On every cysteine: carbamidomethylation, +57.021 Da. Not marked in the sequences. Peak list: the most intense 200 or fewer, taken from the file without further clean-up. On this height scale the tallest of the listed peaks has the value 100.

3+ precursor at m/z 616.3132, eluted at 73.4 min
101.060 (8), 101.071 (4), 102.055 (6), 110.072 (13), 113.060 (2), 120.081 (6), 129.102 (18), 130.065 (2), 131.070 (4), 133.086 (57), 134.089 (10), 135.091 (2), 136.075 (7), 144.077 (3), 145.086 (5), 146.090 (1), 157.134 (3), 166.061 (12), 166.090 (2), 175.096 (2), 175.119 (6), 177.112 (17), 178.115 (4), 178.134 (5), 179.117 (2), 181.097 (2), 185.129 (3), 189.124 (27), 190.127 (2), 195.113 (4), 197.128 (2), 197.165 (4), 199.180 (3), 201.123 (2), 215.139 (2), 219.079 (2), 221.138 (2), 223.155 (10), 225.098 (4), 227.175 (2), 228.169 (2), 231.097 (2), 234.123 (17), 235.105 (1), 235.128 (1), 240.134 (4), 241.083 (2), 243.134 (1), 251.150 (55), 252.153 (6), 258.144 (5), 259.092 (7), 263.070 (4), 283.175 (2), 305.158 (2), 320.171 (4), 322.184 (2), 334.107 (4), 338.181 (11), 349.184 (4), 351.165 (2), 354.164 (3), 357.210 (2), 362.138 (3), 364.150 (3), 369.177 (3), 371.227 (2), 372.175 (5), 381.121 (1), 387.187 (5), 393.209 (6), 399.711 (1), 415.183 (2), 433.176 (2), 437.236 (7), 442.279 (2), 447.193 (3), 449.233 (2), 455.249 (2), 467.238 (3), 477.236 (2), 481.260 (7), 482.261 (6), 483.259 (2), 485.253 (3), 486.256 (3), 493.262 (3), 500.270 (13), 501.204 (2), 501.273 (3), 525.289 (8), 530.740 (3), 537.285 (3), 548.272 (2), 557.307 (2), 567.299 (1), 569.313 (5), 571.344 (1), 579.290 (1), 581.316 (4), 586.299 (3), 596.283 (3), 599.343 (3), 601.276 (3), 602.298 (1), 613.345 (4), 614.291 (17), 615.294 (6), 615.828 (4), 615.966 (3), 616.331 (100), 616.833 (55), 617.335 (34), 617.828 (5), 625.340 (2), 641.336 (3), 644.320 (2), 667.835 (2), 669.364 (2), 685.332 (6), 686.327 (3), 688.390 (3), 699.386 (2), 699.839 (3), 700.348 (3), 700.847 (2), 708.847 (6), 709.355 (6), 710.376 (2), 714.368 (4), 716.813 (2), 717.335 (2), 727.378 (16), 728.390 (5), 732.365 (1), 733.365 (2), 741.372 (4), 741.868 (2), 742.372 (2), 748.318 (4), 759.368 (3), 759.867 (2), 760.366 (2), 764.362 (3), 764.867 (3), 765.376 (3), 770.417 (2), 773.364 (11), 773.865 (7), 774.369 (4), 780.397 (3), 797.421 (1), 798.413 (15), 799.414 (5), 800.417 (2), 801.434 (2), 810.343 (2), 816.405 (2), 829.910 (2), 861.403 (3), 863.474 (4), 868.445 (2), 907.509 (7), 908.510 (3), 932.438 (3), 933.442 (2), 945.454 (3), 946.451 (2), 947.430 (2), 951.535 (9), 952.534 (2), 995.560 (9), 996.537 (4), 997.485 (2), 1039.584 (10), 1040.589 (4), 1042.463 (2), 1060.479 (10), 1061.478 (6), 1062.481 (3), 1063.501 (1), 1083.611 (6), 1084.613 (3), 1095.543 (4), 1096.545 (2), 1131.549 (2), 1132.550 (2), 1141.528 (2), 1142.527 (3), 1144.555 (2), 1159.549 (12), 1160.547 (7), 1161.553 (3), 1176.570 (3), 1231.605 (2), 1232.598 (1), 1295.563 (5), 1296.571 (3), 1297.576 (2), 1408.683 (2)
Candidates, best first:
  LHSFELAM(ox)DVKEELLG, 0.99
Modifications: oxidation on M8; Precursor mass error: -0.3 ppm; Matched intensity: 37%; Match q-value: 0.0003; Neutral mass: 1845.918 Da; Order taken from the database: L1-H2, L15-G16
Fragment annotation: y2 at 189.12; y6 at 688.39; b2 at 251.15; b3 at 338.18; b4 at 485.25; b4²⁺ at 243.13; b5 at 614.29; b6 at 727.38; b7 at 798.41; b7²⁺ at 399.71; b8 at 945.45; b9 at 1060.48; b9²⁺ at 530.74; b10 at 1159.55; b11²⁺ at 644.32; b12²⁺ at 708.85; b13²⁺ at 773.36; b14²⁺ at 829.91; y7-NH3 at 770.42; b3-H2O at 320.17; b4-H2O at 467.24; b4-H2O²⁺ at 234.12; b5-H2O at 596.28; b6-H2O at 709.36; b7-H2O at 780.40; b9-H2O at 1042.46; b10-CH4SO at 1095.54; b10-H2O at 1141.53; b12-H2O²⁺ at 699.84; b13-H2O²⁺ at 764.36; a2 at 223.16; a5 at 586.30; a6 at 699.39; a10 at 1131.55; internal AM(ox)D at 334.11; internal EEL-H2O at 354.16; internal M(ox)DV at 362.14; internal SFE at 364.15; internal KEE-H2O at 369.18; internal EEL at 372.18; internal KEE at 387.19; internal AM(ox)DV at 433.18; internal LAM(ox)D at 447.19; internal SFEL at 477.24; internal VKEE at 486.26; internal KEEL at 500.27; Imm-E at 102.06; Imm-H at 110.07; Imm-F at 120.08; y2 M+1 at 190.13; b2 M+1 at 252.15; internal KEEL M+1 at 501.27; b5 M+1 at 615.29; b13-H2O²⁺ M+1 at 764.87; b13²⁺ M+1 at 773.87; b13²⁺ M+2 at 774.37; b7 M+1 at 799.41; b7 M+2 at 800.42; b8 M+1 at 946.45; b9 M+1 at 1061.48; b9 M+2 at 1062.48; b10-CH4SO M+1 at 1096.55; a10 M+1 at 1132.55; b10-H2O M+1 at 1142.53; b10 M+1 at 1160.55; b10 M+2 at 1161.55

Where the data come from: Enzyme: trypsin. Instrument: Q Exactive HF; fragmentation: HCD.